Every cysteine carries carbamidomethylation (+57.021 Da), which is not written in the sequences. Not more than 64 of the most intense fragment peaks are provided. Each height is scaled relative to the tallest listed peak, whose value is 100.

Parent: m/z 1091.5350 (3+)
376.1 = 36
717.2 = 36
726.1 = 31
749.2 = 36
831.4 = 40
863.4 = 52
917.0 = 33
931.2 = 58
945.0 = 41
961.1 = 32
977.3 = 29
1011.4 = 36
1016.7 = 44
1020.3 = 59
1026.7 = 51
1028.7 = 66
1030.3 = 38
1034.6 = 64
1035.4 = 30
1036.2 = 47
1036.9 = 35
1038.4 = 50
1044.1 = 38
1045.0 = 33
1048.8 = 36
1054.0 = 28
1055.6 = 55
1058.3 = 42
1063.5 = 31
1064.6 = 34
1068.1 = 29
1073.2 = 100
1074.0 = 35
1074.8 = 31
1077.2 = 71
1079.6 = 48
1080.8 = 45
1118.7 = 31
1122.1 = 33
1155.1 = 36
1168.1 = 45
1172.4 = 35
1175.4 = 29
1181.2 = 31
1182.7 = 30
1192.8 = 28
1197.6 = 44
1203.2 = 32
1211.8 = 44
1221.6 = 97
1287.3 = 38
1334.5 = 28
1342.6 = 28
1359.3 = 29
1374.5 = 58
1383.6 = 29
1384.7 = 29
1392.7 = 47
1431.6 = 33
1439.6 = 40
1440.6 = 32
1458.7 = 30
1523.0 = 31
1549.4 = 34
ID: LN(+0.98)DHFPLVVWQTGSGTQTNMNVNEVISNR with an M+1 precursor
How sure: possible
Alternatives: LNDHFPLVVWQTGSGTQTN(+0.98)MNVNEVISNR with an M+1 precursor [unlikely]
Neutral mass: 3271.583 Da (M+1 peak)
What each peak is, assuming the first: {"376.1": "y3", "717.2": "y6", "831.4": "y7", "1175.4": "y10", "1118.7": "y20²⁺", "1168.1": "y21²⁺", "1054.0": "y28³⁺", "1342.6": "b24²⁺", "1549.4": "b28²⁺", "1383.6": "b25-NH3²⁺ or b25-H2O²⁺"}

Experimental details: Cleaved with trypsin. Peptides were fragmented with CID. The fragment scans are low resolution (about ±0.5 m/z).